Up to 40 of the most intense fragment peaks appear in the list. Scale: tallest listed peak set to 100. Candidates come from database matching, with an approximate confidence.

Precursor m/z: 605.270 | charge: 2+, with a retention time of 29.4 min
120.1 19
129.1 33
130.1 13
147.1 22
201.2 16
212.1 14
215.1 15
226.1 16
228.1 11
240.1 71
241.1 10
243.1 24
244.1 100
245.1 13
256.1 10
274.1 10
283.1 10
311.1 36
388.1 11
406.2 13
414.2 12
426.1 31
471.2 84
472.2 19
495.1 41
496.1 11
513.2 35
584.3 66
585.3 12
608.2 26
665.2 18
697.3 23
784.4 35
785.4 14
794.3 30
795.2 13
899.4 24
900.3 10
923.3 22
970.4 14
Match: (ac)-MLEEMQQMK
Assignment confidence: probable, 90%
Modified residues: acetylation on the N-terminus
Formula: C49H84N12O17S3
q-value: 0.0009
Protein: DNA-directed RNA polymerase I subunit RPA2 (Polr1B, P20028)
Residues: 1-9
Organism: Drosophila melanogaster
Order not fixed by the main ion series: M1-L2, M5-Q6, Q7-M8
Annotated peaks: 129.1 = y1-H2O+, 794.3 = y6+, 147.1 = y1+, 923.3 = y7+, 665.2 = y5+, 795.2 = y6+ 13C, 406.2 = y3+, 388.1 = a3+ or y3-H2O+

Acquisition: Species listed for the study: Drosophila melanogaster and Homo sapiens. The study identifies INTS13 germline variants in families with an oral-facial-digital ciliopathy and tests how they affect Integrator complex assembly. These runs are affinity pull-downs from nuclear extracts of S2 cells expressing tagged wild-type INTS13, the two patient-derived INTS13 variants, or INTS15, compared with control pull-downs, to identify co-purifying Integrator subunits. The enzyme used for digestion was trypsin. Spectra were acquired on Orbitrap Fusion. The fragment scans are low resolution (about ±0.5 m/z).